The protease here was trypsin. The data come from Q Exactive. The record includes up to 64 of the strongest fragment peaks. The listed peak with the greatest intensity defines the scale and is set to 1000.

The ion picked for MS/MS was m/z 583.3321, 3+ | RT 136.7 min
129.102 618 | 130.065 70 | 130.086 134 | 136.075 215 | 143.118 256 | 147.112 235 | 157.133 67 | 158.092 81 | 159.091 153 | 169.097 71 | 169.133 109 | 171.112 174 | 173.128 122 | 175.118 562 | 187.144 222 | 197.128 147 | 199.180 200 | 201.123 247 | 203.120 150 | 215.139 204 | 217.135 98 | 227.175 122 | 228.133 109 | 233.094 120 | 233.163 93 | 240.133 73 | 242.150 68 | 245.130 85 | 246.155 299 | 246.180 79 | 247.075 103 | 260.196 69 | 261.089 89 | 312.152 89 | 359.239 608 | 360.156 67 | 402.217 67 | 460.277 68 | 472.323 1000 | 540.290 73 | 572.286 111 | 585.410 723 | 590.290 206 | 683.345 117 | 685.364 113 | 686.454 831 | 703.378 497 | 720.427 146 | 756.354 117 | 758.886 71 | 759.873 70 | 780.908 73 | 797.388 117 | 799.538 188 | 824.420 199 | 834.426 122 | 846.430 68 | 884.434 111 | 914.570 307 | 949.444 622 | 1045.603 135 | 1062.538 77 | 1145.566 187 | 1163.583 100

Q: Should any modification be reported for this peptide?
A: No.

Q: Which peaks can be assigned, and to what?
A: 175.118 -> y1; 246.155 -> y2; 359.239 -> y3; 472.323 -> y4; 585.410 -> y5; 686.454 -> y6; 799.538 -> y7; 914.570 -> y8; 1045.603 -> y9; 402.217 -> b4; 590.290 -> b6; 703.378 -> b7; 834.426 -> b8; 949.444 -> b9; 1062.538 -> b10; 1163.583 -> b11; 158.092 -> y1-NH3; 572.286 -> b6-H2O; 685.364 -> b7-H2O; 1145.566 -> b11-H2O; 173.128 -> int SL-CO; 187.144 -> int LT-CO; 197.128 -> int LT-H2O; 199.180 -> int LL-CO; 201.123 -> int SL; 215.139 -> int LT; 217.135 -> int LM-CO; 227.175 -> int LL; 233.094 -> int MT; 245.130 -> int LM; 247.075 -> int MD; 360.156 -> int LMD

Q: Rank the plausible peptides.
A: KAAMTSLMDLTLLLAR
Reliability: almost certain, 99%